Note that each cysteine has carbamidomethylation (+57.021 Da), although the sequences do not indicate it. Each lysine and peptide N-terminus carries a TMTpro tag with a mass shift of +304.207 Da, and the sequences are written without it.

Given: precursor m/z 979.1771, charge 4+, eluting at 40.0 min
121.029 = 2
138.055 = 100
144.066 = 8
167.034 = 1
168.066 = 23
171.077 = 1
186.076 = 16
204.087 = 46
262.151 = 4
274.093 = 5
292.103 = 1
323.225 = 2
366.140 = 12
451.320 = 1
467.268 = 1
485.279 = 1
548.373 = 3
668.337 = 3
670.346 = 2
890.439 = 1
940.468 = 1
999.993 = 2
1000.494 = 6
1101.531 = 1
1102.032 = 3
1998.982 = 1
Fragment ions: nothing assigned
Possible peptides: no reliable match
Precursor neutral mass: 3912.679 Da

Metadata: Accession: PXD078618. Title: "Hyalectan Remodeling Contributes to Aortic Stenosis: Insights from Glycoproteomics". The sample originates from Homo sapiens. The sample: material: aortic valve leaflet; extract: guanidine HCl extract, glycopeptide enriched (HILIC-Z); multiplexed groups: control valve, noncalcified and calcified regions of diseased valve, pooled reference. Proteolytic enzyme: trypsin. MS2 spectra: HCD, acquired on Orbitrap Ascend.